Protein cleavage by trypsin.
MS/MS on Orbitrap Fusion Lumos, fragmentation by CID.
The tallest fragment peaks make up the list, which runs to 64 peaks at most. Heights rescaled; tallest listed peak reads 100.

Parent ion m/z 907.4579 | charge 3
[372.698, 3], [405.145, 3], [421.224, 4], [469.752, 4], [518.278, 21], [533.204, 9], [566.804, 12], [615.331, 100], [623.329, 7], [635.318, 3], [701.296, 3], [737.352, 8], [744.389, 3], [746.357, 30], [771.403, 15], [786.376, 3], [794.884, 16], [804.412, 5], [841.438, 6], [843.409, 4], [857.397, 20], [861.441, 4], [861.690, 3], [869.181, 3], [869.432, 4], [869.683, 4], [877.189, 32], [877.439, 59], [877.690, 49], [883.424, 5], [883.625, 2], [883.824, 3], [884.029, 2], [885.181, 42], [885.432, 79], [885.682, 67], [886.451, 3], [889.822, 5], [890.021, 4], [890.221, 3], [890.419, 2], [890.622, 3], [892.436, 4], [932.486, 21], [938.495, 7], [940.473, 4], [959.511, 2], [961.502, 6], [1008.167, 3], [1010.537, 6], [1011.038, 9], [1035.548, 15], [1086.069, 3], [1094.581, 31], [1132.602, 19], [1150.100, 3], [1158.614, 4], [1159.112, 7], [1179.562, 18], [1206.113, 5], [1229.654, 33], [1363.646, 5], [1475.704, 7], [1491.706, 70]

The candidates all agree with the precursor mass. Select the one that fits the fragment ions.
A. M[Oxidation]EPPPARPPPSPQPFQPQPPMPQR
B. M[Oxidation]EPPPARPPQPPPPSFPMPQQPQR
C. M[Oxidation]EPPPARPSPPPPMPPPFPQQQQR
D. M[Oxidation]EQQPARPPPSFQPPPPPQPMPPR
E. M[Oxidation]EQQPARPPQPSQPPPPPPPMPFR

E fits best. How many b and y ions match? 1 for A, 1 for B, 1 for C, 8 for D and 27 for E.

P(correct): 99%
Fragment assignments: 615.33: y11^2, 1491.71: b13, 1229.65: y11, 1094.58: y20^2, 746.36: b13^2, 932.49: y17^2, 518.28: y9^2, 857.40: b7, 1132.60: y10, 1179.56: b10, 794.88: b14^2, 771.40: y14^2, 1035.55: y9, 566.80: y10^2, 533.20: b4, 1011.04: y18^2 iso1, 737.35: b13-H2O^2, 938.50: y8, 1159.11: y21^2 iso1, 841.44: y7, 1010.54: y18^2, 883.42: b16-NH3^2, 1363.65: b12, 469.75: y8^2, 421.22: y7^2, 843.41: b15^2, 1158.61: y21^2, 405.15: b3, 1086.07: y20-NH3^2, 372.70: y6^2, 1150.10: y21-NH3^2, 701.30: b6, 744.39: y6, 635.32: internal-PPQPSQ, 786.38: b14-NH3^2